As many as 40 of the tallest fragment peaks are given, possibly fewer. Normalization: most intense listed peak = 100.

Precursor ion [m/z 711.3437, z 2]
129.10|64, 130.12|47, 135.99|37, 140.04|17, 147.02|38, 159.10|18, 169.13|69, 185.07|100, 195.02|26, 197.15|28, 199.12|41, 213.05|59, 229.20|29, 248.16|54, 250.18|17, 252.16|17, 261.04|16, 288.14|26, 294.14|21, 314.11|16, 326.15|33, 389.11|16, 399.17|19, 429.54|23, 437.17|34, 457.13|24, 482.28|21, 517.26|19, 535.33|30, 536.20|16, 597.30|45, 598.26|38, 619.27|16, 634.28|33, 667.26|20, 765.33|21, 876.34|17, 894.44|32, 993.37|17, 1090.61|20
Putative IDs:
  ETTPVEMVSAETK, secure, 99%
Modified residues: none; Calculated mass: 1420.6756 Da; Precursor mass error: -1.9 ppm; Taxon: Rattus norvegicus; Residues whose order the peaks leave open: E1-T3, S9-E11
Peaks accounted for: 129.10 [y1-18], 147.02 [y1], 213.05 [b2-18], 248.16 [y2], 314.11 [b3-18], 517.26 [y5-18], 535.33 [y5], 634.28 [y6], 765.33 [y7], 876.34 [y8-18], 894.44 [y8], 993.37 [y9], 1090.61 [y10]

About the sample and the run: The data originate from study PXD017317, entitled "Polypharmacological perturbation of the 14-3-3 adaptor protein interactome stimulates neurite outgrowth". Organism(s): Rattus norvegicus. Sample conditions: material: cortical neuron lysate; time: 7 days in vitro; extract: GST-14-3-3 epsilon pull-down. Peptides were produced with trypsin as the protease. For these measurements the instrument was Orbitrap Fusion. Expect fragment mass errors of up to 0.5 m/z.